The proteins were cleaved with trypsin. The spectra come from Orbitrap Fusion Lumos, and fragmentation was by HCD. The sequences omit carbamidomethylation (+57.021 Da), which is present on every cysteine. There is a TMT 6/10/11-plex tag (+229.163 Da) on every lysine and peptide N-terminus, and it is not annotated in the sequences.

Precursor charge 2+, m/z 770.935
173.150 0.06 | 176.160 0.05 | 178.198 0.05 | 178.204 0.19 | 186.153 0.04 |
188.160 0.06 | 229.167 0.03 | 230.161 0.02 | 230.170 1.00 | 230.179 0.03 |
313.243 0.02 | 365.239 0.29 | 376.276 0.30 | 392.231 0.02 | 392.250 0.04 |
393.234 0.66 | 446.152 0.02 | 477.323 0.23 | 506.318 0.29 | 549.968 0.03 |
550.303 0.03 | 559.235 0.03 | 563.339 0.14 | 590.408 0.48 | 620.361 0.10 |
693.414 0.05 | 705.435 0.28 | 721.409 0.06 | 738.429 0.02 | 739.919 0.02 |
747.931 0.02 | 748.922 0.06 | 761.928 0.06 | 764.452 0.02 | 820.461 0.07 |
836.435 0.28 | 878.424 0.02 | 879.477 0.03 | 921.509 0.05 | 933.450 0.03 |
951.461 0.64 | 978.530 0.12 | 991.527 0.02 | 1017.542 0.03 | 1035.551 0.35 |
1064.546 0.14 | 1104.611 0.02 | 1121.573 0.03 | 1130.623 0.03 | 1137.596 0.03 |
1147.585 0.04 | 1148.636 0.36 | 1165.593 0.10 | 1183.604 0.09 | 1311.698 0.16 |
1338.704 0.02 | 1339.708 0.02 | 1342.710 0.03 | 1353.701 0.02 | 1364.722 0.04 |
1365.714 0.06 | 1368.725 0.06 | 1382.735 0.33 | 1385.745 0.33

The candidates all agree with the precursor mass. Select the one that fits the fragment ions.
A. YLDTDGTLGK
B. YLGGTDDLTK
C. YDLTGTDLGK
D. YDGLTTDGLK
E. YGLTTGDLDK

Answer: B
Count the b and y ions that match: 6 for A, 18 for B, 4 for C, 4 for D and 6 for E.

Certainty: secure
Annotation: [(230.170, "tag ion"), (365.239, "a1"), (376.276, "y1"), (393.234, "b1"), (477.323, "y2"), (506.318, "b2"), (563.339, "b3"), (590.408, "y3"), (620.361, "b4"), (693.414, "a5"), (705.435, "y4"), (721.409, "b5"), (761.928, "precursor-H2O++"), (820.461, "y5"), (836.435, "b6"), (921.509, "y6"), (933.450, "b7-H2O"), (951.461, "b7"), (978.530, "y7"), (1017.542, "y8-H2O"), (1035.551, "y8"), (1064.546, "b8"), (1130.623, "y9-H2O"), (1137.596, "a9"), (1147.585, "b9-H2O"), (1148.636, "y9"), (1165.593, "b9")]